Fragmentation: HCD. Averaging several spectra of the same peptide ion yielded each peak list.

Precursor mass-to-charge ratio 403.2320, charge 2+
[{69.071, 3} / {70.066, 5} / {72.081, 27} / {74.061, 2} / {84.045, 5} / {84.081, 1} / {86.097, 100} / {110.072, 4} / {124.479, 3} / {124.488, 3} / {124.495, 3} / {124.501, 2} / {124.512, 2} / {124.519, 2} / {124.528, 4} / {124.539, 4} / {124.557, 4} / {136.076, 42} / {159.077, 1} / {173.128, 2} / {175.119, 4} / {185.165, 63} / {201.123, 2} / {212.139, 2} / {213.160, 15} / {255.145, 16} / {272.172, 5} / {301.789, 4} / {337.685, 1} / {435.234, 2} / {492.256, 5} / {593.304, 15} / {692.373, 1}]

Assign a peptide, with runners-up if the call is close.
IVTGYPR
ID confidence: confident, 99%

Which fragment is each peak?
[(86.10, "immonium L/I"), (185.17, "a2+"), (136.08, "immonium Y"), (72.08, "immonium V"), (255.15, "y2-NH3+"), (213.16, "b2+"), (593.30, "y5+"), (272.17, "y2+"), (492.26, "y4+"), (70.07, "immonium P"), (175.12, "y1+"), (74.06, "immonium T"), (201.12, "internal VT"), (173.13, "internal VT-CO"), (435.23, "y3+"), (337.69, "y6-H2O++"), (159.08, "internal TG"), (692.37, "y6+")]

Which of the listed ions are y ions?
y1, y2, y3, y4, y5 and y6.

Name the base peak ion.
Peak at m/z 86.097, assigned immonium L/I: the immonium ion of leucine or isoleucine.

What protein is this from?
Altronate oxidoreductase (uxaB, P0A6L7), residues 215 to 221.

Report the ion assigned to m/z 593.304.
The ion observed at m/z 593.304 is y5+. It represents the last 5 residues (TGYPR), charge 1+.